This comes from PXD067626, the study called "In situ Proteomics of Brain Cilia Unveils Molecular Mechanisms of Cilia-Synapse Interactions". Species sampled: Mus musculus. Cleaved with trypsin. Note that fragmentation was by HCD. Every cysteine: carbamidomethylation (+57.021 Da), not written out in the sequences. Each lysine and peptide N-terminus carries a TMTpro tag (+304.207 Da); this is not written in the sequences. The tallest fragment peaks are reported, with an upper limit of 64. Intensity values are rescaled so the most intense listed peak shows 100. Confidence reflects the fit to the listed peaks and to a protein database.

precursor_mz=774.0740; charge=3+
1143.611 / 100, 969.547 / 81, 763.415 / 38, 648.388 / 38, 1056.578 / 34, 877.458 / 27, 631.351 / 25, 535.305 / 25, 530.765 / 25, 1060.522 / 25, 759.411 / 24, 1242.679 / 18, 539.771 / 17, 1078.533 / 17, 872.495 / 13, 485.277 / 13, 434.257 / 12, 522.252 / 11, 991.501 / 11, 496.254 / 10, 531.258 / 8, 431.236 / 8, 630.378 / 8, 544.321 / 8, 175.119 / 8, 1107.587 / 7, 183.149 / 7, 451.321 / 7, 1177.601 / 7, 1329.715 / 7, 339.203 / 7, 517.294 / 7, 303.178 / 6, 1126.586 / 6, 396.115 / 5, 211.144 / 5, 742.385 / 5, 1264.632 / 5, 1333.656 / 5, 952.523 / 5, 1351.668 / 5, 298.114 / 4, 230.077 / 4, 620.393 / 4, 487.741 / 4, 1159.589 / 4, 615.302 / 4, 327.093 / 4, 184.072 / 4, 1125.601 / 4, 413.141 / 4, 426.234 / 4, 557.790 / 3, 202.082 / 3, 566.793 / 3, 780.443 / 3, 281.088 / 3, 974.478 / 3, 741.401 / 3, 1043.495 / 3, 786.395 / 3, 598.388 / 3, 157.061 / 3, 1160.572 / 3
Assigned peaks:
- 175.12: y1 +R
- 303.18: y2 +Q
- 431.24: y3 +Q
- 544.32: y4 +L
- 631.35: y5 +S
- 759.41: y6 +Q
- 872.50: y7 +L
- 969.55: y8 +P
- 485.28: y8^2
- 1056.58: y9 +S
- 1143.61: y10 +S
- 1242.68: y11 +V
- 1329.72: y12 +S
- 434.26: b1 +E
- 535.31: b2 +T
- 648.39: b3 +I
- 763.42: b4 +D
- 877.46: b5 +N
- 991.50: b6 +N
- 1078.53: b7 +S
- 1177.60: b8 +V
- 1264.63: b9 +S
- 1351.67: b10 +S
- 741.40: y6-H2O
- 742.39: y6-NH3
- 952.52: y8-NH3
- 1125.60: y10-H2O
- 1126.59: y10-NH3
- 517.29: b2-H2O
- 630.38: b3-H2O
- 974.48: b6-NH3
- 1060.52: b7-H2O
- 1159.59: b8-H2O
- 1160.57: b8-NH3
- 1333.66: b10-H2O
- 620.39: a3
- 183.15: int. PL-CO
- 184.07: int. NS-H2O
- 202.08: int. NS
- 211.14: int. PL
- 230.08: int. DN
- 339.20: int. PLQ
- 426.23: int. SPLQ
Likeliest peptide: ETIDNNSVSSPLQSLQQR
Match probability: 99%
Lower-ranked matches: nothing close
Modified residues: only the fixed ones; Theoretical neutral mass: 2319.1991 Da; Mass error: +0.5 ppm; Explained intensity: 83%; Bond coverage: 17 of 17; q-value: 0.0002; Protein's organism: Mus musculus; Observed mass: 2319.200 Da; Order taken from the database: none